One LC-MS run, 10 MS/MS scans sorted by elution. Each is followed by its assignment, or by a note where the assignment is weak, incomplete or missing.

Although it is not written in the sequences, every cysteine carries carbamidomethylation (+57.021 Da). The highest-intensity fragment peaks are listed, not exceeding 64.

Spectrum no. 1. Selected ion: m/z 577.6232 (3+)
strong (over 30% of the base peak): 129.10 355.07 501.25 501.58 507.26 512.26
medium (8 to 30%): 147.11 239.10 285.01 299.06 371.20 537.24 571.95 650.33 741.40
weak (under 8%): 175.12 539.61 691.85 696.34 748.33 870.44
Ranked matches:
  NPHNGEVIETKGGNHK (0.90)
Precursor error: -1.1 ppm
Share of listed intensity explained: 56%
Measured neutral mass: 1729.848 Da
Annotation: 147.11: y1 | 512.26: y5 | 741.40: y7 | 371.20: y7++ | 870.44: y8 | 691.85: y13++ | 507.26: y14+++ | 539.61: y15+++ | 748.33: b7 | 129.10: y1-H2O | 571.95: p-NH3+++

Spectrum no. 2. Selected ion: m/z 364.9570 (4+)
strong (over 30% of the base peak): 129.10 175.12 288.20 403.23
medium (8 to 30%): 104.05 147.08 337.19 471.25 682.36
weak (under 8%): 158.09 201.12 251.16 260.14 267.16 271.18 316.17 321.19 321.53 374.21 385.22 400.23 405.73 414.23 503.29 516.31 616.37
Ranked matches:
  MKSQRPVNLDLR (0.99)
Precursor error: +0.6 ppm
Share of listed intensity explained: 65%
Measured neutral mass: 1455.799 Da
Annotation: 175.12: y1 | 288.20: y2 | 403.23: y3 | 516.31: y4 | 260.14: b2 | 316.17: b5++ | 414.23: b7++ | 471.25: b8++ | 158.09: y1-NH3 | 271.18: y2-NH3 | 385.22: y3-H2O | 104.05: M immonium

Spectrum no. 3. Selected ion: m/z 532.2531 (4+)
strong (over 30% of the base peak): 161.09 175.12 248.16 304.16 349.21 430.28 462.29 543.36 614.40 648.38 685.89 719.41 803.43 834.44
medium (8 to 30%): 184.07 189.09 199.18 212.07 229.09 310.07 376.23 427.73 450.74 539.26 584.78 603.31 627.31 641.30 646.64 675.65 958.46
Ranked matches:
  TSGVADHYADNDEHALAIAR (0.45)
  TSGVADHYADNDEHALALAR (0.45)
Measured neutral mass: 2124.983 Da
Annotation (best match): 175.12: y1 | 430.28: y4 | 543.36: y5 | 614.40: y6 | 376.23: y7++ | 646.64: y18+++ | 675.65: y19+++ | 189.09: b2 | 161.09: a2

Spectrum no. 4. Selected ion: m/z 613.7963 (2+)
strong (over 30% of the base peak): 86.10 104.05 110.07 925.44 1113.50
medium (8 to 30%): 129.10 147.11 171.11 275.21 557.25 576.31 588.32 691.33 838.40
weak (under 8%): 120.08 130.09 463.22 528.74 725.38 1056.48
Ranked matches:
  IGMSFDWDKK (0.99)
Precursor error: -1.7 ppm
Share of listed intensity explained: 89%
Protein match: Lipid A deacylase (pagL-II, Q88I47)
Measured neutral mass: 1225.578 Da
Annotation: 147.11: y1 | 275.21: y2 | 576.31: y4 | 691.33: y5 | 838.40: y6 | 925.44: y7 | 463.22: y7++ | 1056.48: y8 | 528.74: y8++ | 1113.50: y9 | 557.25: y9++ | 171.11: b2 | 129.10: y1-H2O | 130.09: y1-NH3 | 86.10: L/I immonium | 104.05: M immonium | 120.08: F immonium

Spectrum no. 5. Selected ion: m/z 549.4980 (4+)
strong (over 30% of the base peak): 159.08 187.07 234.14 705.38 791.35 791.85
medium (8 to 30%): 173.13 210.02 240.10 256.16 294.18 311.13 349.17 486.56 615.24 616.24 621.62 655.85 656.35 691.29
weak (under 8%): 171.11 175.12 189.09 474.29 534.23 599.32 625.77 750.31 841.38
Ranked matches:
  DAEQAVSLMMHHMDHIDSK (0.90)
Precursor error: +1.1 ppm
Share of listed intensity explained: 57%
Protein match: Transcriptional regulator, GntR family (PP_4283, Q88F16)
Measured neutral mass: 2193.963 Da
Annotation: 234.14: y2 | 349.17: y3 | 599.32: y5 | 625.77: y10++ | 691.29: y11++ | 791.35: y13++ | 187.07: b2 | 159.08: a2 | 171.11: int. AV | 791.85: y13++ iso1

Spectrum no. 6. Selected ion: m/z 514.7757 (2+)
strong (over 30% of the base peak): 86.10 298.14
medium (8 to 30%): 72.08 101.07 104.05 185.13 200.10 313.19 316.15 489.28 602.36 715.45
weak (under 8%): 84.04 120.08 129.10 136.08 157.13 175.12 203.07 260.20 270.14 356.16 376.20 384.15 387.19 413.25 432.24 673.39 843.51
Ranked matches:
  (pyro)-QLMAGIGDLK (0.90)
Precursor error: -0.4 ppm
Share of listed intensity explained: 52%
Protein match: Carboxymuconolactone decarboxylase-like domain-containing protein (PP_2422, Q88K69)
Measured neutral mass: 1027.537 Da
Annotation: 260.20: y2 | 432.24: y4 | 602.36: y6 | 673.39: y7 | 356.16: b3 | 129.10: y1-H2O | 84.04: a1 | 86.10: L/I immonium | 101.07: Q immonium | 104.05: M immonium

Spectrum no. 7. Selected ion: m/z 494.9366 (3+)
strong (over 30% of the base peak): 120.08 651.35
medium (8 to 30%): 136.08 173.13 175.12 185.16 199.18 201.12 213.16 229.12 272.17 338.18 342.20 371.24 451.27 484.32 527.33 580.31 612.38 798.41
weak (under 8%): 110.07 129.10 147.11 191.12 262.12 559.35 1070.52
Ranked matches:
  VLTVSNAFAEIYR (0.99)
Precursor error: +0.1 ppm
Share of listed intensity explained: 65%
Protein match: Glycosyl transferase (PP_1786, Q88LZ0)
Measured neutral mass: 1481.788 Da
Annotation: 175.12: y1 | 338.18: y2 | 451.27: y3 | 580.31: y4 | 651.35: y5 | 798.41: y6 | 1070.52: y9 | 213.16: b2 | 185.16: a2 | 173.13: int. TV-CO | 201.12: int. TV | 120.08: F immonium | 136.08: Y immonium

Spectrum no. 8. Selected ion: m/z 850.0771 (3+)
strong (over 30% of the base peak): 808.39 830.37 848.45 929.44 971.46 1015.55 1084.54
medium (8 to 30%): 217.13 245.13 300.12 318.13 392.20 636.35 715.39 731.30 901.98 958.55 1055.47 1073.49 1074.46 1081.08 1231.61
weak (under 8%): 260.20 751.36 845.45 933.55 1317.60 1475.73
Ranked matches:
  HSYEDVVVGSPFFLYGDNFLSR (0.90)
Precursor error: +1.0 ppm
Share of listed intensity explained: 66%
Protein match: Uncharacterized protein (PP_3705, Q88GL6)
Measured neutral mass: 2547.209 Da
Annotation: 636.35: y5 | 808.39: y7 | 971.46: y8 | 1084.54: y9 | 1231.61: y10 | 1475.73: y12 | 731.30: b6 | 830.37: b7 | 929.44: b8 | 1073.49: b10 | 1317.60: b12 | 217.13: int. PF-CO | 245.13: int. PF | 392.20: int. PFF

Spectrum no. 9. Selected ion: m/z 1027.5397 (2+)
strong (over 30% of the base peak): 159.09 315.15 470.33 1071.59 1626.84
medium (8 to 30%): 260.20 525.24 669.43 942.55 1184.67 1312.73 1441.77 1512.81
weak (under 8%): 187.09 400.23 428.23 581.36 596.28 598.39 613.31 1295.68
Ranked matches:
  AGWINAEQLECLAQPLLK (0.99)
Precursor error: -0.9 ppm
Share of listed intensity explained: 99%
Protein match: Glucose-1-phosphate thymidylyltransferase (rfbA, Q88LZ3)
Measured neutral mass: 2053.065 Da
Annotation: 260.20: y2 | 470.33: y4 | 598.39: y5 | 669.43: y6 | 942.55: y8 | 1071.59: y9 | 1184.67: y10 | 1312.73: y11 | 1441.77: y12 | 1512.81: y13 | 1626.84: y14 | 315.15: b3 | 428.23: b4 | 613.31: b6 | 581.36: y5-NH3 | 1295.68: y11-NH3 | 525.24: b5-NH3 | 596.28: b6-NH3 | 400.23: a4 | 159.09: W immonium

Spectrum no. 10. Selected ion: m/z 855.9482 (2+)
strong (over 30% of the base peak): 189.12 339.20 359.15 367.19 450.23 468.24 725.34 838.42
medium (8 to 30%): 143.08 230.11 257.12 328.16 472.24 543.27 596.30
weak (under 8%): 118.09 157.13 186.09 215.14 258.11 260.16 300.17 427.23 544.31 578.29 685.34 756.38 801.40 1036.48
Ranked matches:
  (pyro)-QAAITQEISEIVGGAAAV (0.99)
Precursor error: -1.0 ppm
Share of listed intensity explained: 90%
Protein match: ATP synthase gamma chain (atpG, Q88BX3)
Measured neutral mass: 1709.882 Da
Annotation: 118.09: y1 | 189.12: y2 | 260.16: y3 | 544.31: y7 | 367.19: b4 | 468.24: b5 | 596.30: b6 | 725.34: b7 | 838.42: b8 | 450.23: b5-H2O | 578.29: b6-H2O | 1036.48: b10-H2O | 339.20: a4 | 143.08: int. AA | 186.09: int. GGA | 215.14: int. IT | 230.11: int. TQ | 257.12: int. GGAA | 258.11: int. QE | 359.15: int. TQE | 472.24: int. ITQE

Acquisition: Organism: Pseudomonas putida KT2440. Sample details: strain: PaW85 (KT2440 isogenic); material: whole cells; genotype: rluA deletion; medium: M9 glucose + casamino acids; time: mid-log phase. Digestion: trypsin. Instrument used: LTQ Orbitrap XL.